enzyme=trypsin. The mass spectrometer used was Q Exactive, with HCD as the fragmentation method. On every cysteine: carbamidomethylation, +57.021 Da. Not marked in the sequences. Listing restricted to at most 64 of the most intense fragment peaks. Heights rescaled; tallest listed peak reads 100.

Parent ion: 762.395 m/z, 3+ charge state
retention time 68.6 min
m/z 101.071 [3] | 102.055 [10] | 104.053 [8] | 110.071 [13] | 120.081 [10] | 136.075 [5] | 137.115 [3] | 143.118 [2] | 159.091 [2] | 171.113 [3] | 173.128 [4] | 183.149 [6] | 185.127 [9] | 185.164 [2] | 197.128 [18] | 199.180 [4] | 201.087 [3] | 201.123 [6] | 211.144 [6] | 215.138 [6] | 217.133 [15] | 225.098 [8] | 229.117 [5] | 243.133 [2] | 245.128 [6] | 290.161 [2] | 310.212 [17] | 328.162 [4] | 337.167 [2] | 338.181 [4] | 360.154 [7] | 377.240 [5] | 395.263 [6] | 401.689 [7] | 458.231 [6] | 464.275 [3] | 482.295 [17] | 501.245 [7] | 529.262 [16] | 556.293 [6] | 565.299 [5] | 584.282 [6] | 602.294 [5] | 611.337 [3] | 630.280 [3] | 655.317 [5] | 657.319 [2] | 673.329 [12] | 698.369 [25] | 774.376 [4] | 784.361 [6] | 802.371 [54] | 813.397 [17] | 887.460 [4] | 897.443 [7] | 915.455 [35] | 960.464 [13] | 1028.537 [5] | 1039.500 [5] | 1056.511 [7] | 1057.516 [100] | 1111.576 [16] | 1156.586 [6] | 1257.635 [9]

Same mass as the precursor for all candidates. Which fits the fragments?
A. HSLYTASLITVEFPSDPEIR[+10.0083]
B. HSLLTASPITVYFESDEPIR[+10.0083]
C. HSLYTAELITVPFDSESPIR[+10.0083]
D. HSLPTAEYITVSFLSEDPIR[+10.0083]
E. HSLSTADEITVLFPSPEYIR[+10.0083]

Option C, HSLYTAELITVPFDSESPIR[+10.0083].

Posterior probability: 99%
Identified fragments:
mz,ion
185.127,y1
395.263,y3
482.295,y4
611.337,y5
698.369,y6
813.397,y7
960.464,y8
1057.516,y9
529.262,y9 2+
1156.586,y10
1257.635,y11
225.098,b2
338.181,b3
501.245,b4
602.294,b5
673.329,b6
337.167,b6 2+
802.371,b7
401.689,b7 2+
915.455,b8
458.231,b8 2+
1028.537,b9
565.299,b10 2+
1039.500,y9-H2O
584.282,b5-H2O
655.317,b6-H2O
328.162,b6-H2O 2+
784.361,b7-H2O
897.443,b8-H2O
1111.576,b10-H2O
556.293,b10-H2O 2+
774.376,a7
887.460,a8
173.128,internal-SL-CO
183.149,internal-PI-CO
197.128,internal-VP
201.087,internal-AE
201.123,internal-SL
211.144,internal-PI
215.138,internal-IT
217.133,internal-PF-CO
243.133,internal-EL
245.128,internal-PF
360.154,internal-PFD
102.055,Imm-E
110.071,Imm-H
120.081,Imm-F
136.075,Imm-Y